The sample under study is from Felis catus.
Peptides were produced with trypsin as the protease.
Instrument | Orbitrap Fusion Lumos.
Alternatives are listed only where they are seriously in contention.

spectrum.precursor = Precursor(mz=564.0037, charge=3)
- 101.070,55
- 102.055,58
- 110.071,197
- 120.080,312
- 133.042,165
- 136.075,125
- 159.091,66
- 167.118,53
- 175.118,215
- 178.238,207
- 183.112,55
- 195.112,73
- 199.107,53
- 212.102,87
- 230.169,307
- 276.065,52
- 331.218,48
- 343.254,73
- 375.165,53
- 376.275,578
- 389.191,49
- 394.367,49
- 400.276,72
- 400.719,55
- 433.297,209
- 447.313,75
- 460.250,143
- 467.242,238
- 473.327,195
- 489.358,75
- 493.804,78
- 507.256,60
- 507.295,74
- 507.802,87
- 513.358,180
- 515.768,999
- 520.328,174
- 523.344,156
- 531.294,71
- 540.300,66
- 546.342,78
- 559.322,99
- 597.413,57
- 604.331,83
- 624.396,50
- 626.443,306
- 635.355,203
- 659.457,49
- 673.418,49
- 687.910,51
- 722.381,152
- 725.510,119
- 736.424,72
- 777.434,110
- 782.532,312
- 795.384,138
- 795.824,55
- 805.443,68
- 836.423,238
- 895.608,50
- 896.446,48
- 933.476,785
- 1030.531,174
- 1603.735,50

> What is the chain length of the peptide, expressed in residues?
The peptide is 12 residues long.

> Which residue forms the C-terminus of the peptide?
That is lysine (K).

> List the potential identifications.
(tmt)-AVLLVGLC(cam)DSGK(tmt)
Match confidence: high
Other possibilities: none close

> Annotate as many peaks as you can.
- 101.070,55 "?"
- 102.055,58 "?"
- 110.071,197 "?"
- 120.080,312 "?"
- 133.042,165 "immonium C(cam)"
- 136.075,125 "?"
- 159.091,66 "?"
- 167.118,53 "?"
- 175.118,215 "?"
- 178.238,207 "?"
- 183.112,55 "?"
- 195.112,73 "?"
- 199.107,53 "?"
- 212.102,87 "?"
- 230.169,307 "cleaved tag"
- 276.065,52 "?"
- 331.218,48 "?"
- 343.254,73 "?"
- 375.165,53 "?"
- 376.275,578 "y1"
- 389.191,49 "y5-H2O^2+"
- 394.367,49 "?"
- 400.276,72 "b2"
- 400.719,55 "?"
- 433.297,209 "y2"
- 447.313,75 "?"
- 460.250,143 "?"
- 467.242,238 "?"
- 473.327,195 "?"
- 489.358,75 "?"
- 493.804,78 "?"
- 507.256,60 "?"
- 507.295,74 "?"
- 507.802,87 "?"
- 513.358,180 "b3"
- 515.768,999 "?"
- 520.328,174 "y3"
- 523.344,156 "?"
- 531.294,71 "?"
- 540.300,66 "?"
- 546.342,78 "?"
- 559.322,99 "?"
- 597.413,57 "?"
- 604.331,83 "?"
- 624.396,50 "?"
- 626.443,306 "b4"
- 635.355,203 "y4"
- 659.457,49 "?"
- 673.418,49 "?"
- 687.910,51 "?"
- 722.381,152 "?"
- 725.510,119 "b5"
- 736.424,72 "?"
- 777.434,110 "?"
- 782.532,312 "b6"
- 795.384,138 "y5"
- 795.824,55 "?"
- 805.443,68 "?"
- 836.423,238 "?"
- 895.608,50 "b7"
- 896.446,48 "?"
- 933.476,785 "?"
- 1030.531,174 "?"
- 1603.735,50 "?"